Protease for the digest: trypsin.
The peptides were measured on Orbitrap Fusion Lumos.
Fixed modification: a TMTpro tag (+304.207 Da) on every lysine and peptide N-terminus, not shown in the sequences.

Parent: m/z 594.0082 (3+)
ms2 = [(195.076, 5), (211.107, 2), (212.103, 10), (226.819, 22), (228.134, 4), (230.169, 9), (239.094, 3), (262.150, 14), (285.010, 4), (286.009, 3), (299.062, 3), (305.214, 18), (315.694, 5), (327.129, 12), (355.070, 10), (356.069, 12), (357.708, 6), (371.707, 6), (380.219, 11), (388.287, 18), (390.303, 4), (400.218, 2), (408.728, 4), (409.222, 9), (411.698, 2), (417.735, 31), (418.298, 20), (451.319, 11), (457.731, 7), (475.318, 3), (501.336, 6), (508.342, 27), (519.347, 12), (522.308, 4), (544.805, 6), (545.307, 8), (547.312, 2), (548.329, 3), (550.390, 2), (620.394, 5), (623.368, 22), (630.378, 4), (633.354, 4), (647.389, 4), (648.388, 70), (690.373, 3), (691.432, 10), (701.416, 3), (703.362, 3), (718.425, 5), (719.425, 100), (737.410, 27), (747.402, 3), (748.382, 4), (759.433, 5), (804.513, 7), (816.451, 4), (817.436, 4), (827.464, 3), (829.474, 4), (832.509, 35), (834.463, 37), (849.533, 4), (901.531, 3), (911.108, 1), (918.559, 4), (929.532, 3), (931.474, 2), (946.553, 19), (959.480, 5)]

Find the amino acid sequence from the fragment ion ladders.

Precursor (3+) at m/z 594.0082: neutral mass 1779.003 Da.

Series: y; read from: C-terminus; start: water plus a proton (19.018):
y2 508.342: +489.324 = perhaps G + K(+304.21) (order unknown)
y3 623.368: +115.026 = D
y4 737.410: +114.042 = N
y5 834.463: +97.053 = P
Going from the last y ion to the whole peptide (MH+): 945.55 = residues left unassigned

Starting from a proton (1.007), the b series reads from the N-terminus:
b1 418.298: +417.291 = L/I with the terminal +304.21
b2 519.347: +101.049 = T
b3 648.388: +129.041 = E
b4 719.425: +71.037 = A
b5 832.509: +113.084 = L/I
b6 946.553: +114.044 = N

Reading, N- to C-terminus: LTEALNPND[gap 489.324] (unresolved stretches are given as masses). Each L may be isoleucine.

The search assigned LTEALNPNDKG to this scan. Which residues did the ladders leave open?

Gap 489.324 -> K(tmtpro)G (489.324)
Calculated mass 1779.002 Da; observed 1779.003 Da.

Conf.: very strong
Labelled peaks:
- 719.43: b4
- 648.39: b3
- 834.46: y5
- 832.51: b5
- 417.74: y5(2+)
- 508.34: y2
- 737.41: y4
- 623.37: y3
- 418.30: b1
- 946.55: b6
- 305.21: intact tag
- 327.13: PND internal
- 519.35: b2
- 691.43: a4
- 212.10: NP internal
- 409.22: y5-17(2+)
- 804.51: a5
- 501.34: b2-18
- 759.43: PNDK internal
- 620.39: a3
- 390.30: a1
- 228.13: LN internal
- 630.38: b3-18
- 816.45: y5-18
- 817.44: y5-17
- 918.56: a6
- 408.73: y5-18(2+)
- 701.42: b4-18
- 929.53: b6-17
- 931.47: y6-17